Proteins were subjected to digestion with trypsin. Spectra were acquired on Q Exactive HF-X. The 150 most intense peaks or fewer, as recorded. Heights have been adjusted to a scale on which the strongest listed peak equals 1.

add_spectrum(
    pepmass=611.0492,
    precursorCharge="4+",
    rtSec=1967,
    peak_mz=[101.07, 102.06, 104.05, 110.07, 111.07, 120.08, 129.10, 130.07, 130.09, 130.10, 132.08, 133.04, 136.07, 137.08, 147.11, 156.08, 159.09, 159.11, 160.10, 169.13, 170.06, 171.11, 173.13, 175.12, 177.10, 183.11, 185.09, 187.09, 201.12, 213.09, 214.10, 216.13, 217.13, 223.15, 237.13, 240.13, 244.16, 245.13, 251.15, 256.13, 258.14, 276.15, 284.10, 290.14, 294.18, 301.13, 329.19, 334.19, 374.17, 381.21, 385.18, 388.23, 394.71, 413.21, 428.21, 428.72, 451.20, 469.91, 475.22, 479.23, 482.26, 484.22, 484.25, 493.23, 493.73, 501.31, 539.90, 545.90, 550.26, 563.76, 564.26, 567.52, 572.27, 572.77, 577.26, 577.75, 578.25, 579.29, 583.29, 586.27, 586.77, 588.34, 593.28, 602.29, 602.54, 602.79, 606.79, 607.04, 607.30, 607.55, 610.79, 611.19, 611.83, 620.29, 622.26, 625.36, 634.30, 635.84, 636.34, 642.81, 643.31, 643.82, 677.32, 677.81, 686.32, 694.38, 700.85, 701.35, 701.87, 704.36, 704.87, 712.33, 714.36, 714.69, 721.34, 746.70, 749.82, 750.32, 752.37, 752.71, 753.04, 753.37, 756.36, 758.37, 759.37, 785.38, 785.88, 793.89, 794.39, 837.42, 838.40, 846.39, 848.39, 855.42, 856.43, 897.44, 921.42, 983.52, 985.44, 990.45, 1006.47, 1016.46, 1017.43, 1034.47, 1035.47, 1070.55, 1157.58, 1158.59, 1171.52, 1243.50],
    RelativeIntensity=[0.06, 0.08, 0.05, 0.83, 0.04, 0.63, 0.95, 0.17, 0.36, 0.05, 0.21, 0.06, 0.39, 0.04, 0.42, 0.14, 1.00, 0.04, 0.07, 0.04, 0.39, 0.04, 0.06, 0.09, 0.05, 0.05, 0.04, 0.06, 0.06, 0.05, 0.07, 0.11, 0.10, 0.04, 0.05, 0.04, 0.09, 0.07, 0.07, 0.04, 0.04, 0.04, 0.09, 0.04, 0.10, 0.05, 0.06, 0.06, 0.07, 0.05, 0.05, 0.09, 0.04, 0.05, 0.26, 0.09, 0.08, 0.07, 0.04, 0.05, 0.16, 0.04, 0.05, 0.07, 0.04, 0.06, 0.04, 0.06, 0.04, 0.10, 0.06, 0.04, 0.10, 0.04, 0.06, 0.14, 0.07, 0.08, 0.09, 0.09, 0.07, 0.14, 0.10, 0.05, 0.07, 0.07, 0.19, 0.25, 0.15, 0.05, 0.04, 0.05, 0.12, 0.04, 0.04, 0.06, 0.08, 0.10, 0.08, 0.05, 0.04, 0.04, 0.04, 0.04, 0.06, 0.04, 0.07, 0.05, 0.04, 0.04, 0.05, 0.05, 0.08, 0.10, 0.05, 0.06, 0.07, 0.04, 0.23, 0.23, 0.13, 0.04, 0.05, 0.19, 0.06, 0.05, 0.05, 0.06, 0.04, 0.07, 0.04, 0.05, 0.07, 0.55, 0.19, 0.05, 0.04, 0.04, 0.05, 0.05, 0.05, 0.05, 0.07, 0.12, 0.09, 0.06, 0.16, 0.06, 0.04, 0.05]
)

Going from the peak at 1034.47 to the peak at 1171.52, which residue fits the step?
The gap is 137.05, which matches histidine (H), residue mass 137.06.

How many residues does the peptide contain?
20 residues.

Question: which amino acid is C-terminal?
Lysine, symbol K.

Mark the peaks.
Imm-W (159.09) | y1-H2O (129.10) | Imm-H (110.07) | Imm-F (120.08) | y7 (855.42) | y1 (147.11) | Imm-Y (136.07) | y1-NH3 (130.09) | y7++ (428.21) | precursor-NH3++++ M+1 (607.04) | y19+++ M+1 (752.71) | y19+++ (752.37) | y7 M+1 (856.43) | precursor-NH3++++ (606.79) | y6 (758.37) | y10 (1157.58) | y4 (482.26) | precursor-NH3++++ M+2 (607.30) | b9-NH3++ (577.75) | y19+++ M+2 (753.04) | b8 (1034.47) | int(SK) (216.13) | int(PF-CO) (217.13) | y11++ (635.84) | y2 (294.18) | y18+++ M+1 (714.69) | b9++ (586.27) | b2-NH3 (284.10) | y7++ M+1 (428.72) | b8 M+1 (1035.47) | y11++ M+1 (636.34) | y18+++ (714.36) | y10++ (579.29) | Imm-E (102.06) | b10-NH3++ (634.30) | int(HL) (251.15) | Imm-W M+1 (160.10) | y12+++ (469.91) | int(PF) (245.13) | b9-NH3++ M+1 (578.25) | int(PFE) (374.17) | b9++ M+1 (586.77) | y7-H2O (837.42) | y10 M+1 (1158.59) | b13++ (793.89) | y9 (1070.55) | y6 M+1 (759.37) | int(LS-CO) (173.13) | b11++ (686.32) | b9-H2O++ (577.26) | int(LS) (201.12) | int(LS-H2O) (183.11) | b13-NH3++ M+1 (785.88) | y3 (381.21) | b8-H2O (1016.46) | b13-NH3++ (785.38) | b10++ (642.81) | b6 (846.39) | y12++ M+1 (704.87) | y1-H2O M+1 (130.10) | a8 (1006.47) | b2 (301.13) | precursor-NH3++++ M+3 (607.55) | y8 (983.52) | y12++ (704.36) | Imm-H M+1 (111.07) | b11-H2O++ (677.32) | y7-NH3 (838.40) | b10++ M+1 (643.31) | b4 (620.29) | b9 (1171.52) | y19+++ M+3 (753.37) | int(PFET) (475.22) | int(HL-CO) (223.15) | Imm-Y M+1 (137.08) | b13++ M+1 (794.39)

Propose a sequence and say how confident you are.
WNYRPESTHLSSKPFETSFK
Confidence in the match: secure, 99%